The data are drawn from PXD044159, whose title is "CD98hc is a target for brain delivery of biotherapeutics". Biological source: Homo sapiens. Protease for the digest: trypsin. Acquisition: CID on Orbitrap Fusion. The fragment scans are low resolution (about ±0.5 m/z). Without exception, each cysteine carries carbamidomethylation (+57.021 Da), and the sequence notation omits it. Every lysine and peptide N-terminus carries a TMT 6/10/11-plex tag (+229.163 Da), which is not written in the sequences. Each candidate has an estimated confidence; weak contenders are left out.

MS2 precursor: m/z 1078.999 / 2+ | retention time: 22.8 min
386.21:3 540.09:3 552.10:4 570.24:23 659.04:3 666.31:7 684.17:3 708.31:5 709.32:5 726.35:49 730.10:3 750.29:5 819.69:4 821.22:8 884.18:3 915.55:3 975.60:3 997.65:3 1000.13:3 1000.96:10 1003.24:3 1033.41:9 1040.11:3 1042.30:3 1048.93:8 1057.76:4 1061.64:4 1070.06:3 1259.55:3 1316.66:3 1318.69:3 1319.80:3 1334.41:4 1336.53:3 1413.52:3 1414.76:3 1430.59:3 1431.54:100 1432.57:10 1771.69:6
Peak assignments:
ion	m/z
y(4)	386.21
y(7)	726.35
y(13)	1336.53
b(4)	750.29
b(5)	821.22
b(9)	1259.55
b(10)	1316.66
b(11)	1431.54
b(14)	1771.69
y(7)-H2O	708.31
y(7)-NH3	709.32
y(13)-H2O	1318.69
b(11)-H2O	1413.52
parent-H2O(2+)	1070.06
y(13)-H2O isotope	1319.80
b(11) isotope	1432.57
Ranked matches:
1. CEACAPGHFGDPSRPGGR	99%
Calculated monoisotopic mass: 2155.9843 Da
Explained intensity: 65%
Cleavages seen: 6 of 17
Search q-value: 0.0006
Protein match: Laminin subunit beta-2 (LAMB2, P55268)
Location: 965-982
Species: Homo sapiens
Observed mass: 2155.983 Da
Residues the ladder does not order: C1-C4, P6-F9, P12-R14, P15-R18